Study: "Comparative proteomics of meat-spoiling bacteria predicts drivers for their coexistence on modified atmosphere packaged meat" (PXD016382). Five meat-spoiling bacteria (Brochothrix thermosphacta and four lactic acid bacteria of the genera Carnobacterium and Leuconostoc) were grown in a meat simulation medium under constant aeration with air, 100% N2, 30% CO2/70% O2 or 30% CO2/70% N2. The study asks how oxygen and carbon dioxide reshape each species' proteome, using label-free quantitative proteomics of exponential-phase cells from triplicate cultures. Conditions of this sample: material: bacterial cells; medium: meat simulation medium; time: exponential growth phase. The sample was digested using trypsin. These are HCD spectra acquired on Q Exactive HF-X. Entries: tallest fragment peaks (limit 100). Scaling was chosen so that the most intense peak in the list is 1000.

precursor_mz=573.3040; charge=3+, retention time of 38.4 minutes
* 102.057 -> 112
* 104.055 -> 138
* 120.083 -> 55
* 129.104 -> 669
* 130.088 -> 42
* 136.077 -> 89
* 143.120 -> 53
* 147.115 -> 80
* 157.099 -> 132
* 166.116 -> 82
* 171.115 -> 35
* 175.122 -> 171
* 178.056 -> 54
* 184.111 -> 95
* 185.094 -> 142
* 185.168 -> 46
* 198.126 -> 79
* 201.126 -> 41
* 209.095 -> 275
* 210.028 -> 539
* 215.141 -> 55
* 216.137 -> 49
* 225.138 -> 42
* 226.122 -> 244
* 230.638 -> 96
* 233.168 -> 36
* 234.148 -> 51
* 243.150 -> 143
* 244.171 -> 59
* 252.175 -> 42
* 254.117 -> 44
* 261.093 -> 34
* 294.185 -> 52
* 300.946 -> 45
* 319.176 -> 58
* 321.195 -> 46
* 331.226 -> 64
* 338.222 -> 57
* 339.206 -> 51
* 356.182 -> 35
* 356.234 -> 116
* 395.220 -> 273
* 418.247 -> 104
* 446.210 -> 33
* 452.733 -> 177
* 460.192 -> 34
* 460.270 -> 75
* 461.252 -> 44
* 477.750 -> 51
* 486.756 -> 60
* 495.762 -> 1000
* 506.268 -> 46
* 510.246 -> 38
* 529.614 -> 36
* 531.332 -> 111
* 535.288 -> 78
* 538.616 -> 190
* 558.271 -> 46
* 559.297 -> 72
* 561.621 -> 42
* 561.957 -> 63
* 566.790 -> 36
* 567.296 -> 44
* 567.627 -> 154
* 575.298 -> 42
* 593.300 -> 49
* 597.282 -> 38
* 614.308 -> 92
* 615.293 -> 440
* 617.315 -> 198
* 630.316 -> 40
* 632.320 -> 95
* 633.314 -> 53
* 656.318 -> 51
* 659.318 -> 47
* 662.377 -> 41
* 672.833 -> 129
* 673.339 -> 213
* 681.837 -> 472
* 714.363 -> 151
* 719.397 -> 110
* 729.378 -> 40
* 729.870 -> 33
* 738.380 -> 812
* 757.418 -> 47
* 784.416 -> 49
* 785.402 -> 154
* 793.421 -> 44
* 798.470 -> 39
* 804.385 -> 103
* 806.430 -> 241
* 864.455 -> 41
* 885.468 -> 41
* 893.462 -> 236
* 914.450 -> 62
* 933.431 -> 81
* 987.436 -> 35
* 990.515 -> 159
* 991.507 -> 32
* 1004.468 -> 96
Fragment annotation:
* 175.122 = y1 +R
* 331.226 = y2 +R
* 166.116 = y2^2
* 460.270 = y3 +E
* 230.638 = y3^2
* 575.298 = y4 +D
* 395.220 = y6^2 +IT
* 452.733 = y7^2 +D
* 510.246 = y8^2 +D
* 566.790 = y9^2 +I
* 617.315 = y10^2 +T
* 681.837 = y11^2 +E
* 738.380 = y12^2 +L
* 535.288 = y13^3 +K
* 243.150 = b2 +NK
* 356.234 = b3 +L
* 558.271 = y4-NH3
* 659.318 = y5-NH3
* 672.833 = y11-H2O^2
* 729.378 = y12-H2O^2
* 729.870 = y12-NH3^2
* 793.421 = y13-H2O^2
* 225.138 = b2-H2O
* 226.122 = b2-NH3
* 338.222 = b3-H2O
* 339.206 = b3-NH3
* 567.296 = p-H2O^3
* 567.627 = p-NH3^3
* 102.057 = imm E
Rank 1: NKLETIDDITDERR - very strong, 99%
Precursor mass error: +15.1 ppm; Matched intensity: 33%; Bonds covered: 12 of 13
Likely also present: GVPSSGMIVSGR [z=2] - b2 157.099, y3 319.176, y4 418.247, y5 531.332, y6 662.377, y7 719.397, y8 806.430, y9 893.462, y10 990.515